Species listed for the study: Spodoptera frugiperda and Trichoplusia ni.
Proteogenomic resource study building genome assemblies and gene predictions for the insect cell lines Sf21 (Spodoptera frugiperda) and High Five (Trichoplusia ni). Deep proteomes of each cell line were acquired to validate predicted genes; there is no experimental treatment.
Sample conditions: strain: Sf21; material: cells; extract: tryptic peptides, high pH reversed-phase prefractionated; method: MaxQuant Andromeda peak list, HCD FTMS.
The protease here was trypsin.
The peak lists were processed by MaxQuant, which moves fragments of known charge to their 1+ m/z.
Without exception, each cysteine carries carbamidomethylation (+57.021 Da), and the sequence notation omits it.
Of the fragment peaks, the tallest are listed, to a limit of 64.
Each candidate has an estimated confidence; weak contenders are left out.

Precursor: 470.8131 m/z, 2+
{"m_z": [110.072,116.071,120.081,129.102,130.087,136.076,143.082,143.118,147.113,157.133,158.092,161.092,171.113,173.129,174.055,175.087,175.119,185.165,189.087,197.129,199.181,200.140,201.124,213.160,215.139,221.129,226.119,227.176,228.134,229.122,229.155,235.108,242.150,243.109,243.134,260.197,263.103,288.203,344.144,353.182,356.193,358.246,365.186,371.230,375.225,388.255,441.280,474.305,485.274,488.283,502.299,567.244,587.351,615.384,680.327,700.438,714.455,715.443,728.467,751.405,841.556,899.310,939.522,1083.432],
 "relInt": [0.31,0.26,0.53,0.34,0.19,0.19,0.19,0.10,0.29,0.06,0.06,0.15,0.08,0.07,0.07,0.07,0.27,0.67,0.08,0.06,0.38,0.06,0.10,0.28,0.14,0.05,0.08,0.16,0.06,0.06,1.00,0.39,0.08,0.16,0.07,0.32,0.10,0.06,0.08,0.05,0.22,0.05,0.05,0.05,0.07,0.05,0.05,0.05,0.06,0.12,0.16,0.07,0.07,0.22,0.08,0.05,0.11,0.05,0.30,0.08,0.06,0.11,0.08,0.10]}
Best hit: VLLLNQIK
Match probability: 99%
Chemical formula: C44H81N11O11
Monoisotopic mass: 939.6117 Da
Matched intensity: 32%
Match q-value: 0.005
Protein: SFRICE_014256 (SFRICE_014256, A0A2H1VYG6)
Taxon: Spodoptera frugiperda
Observed mass: 939.612 Da
Order not fixed by the main ion series: none
Fragment assignments: y1-H2O (129.102), y1-NH3 (130.087), y1 (147.113), a2 (185.165), b2 (213.160), y2 (260.197), internal LNQ (356.193), y3-NH3 (371.230), y3 (388.255), y4-NH3 (485.274), y4 (502.299), y5 (615.384), y6 (728.467), y7 (841.556)